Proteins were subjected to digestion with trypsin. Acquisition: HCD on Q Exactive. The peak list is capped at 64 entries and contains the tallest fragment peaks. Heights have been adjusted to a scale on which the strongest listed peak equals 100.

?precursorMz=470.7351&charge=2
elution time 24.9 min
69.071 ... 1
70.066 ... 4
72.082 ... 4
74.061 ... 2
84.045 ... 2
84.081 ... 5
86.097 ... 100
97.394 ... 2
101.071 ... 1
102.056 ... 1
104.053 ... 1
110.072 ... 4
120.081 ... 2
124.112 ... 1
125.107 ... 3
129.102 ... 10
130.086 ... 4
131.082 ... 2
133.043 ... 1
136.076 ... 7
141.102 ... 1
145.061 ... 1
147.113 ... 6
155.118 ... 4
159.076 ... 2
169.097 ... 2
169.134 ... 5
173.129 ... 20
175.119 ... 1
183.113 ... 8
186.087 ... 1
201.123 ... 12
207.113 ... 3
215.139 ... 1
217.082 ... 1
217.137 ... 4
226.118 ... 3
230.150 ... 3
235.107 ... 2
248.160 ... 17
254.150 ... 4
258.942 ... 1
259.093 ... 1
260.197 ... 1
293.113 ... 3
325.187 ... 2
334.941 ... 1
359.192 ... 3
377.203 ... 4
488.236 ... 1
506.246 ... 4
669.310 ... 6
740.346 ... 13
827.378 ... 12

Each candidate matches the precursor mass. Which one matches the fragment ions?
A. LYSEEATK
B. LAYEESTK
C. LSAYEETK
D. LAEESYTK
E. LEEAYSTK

Candidate C. Match counts for b and y ions: 3 for A, 3 for B, 8 for C, 3 for D and 3 for E.

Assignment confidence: firm
Peak assignments: 74.06 is immonium T | 84.05 is immonium E-H2O | 84.08 is immonium K-NH3 | 86.10 is immonium L/I | 102.06 is immonium E | 129.10 is y1-H2O | 130.09 is y1-NH3 | 131.08 is SA-CO internal | 136.08 is immonium Y | 147.11 is y1 | 159.08 is SA internal | 173.13 is a2 | 183.11 is b2-H2O | 201.12 is b2 | 207.11 is AY-CO internal | 230.15 is y2-H2O | 235.11 is AY internal | 248.16 is y2 | 254.15 is b3-H2O | 259.09 is EE internal | 293.11 is YE internal | 359.19 is y3-H2O | 377.20 is y3 | 488.24 is y4-H2O | 506.25 is y4 | 669.31 is y5 | 740.35 is y6 | 827.38 is y7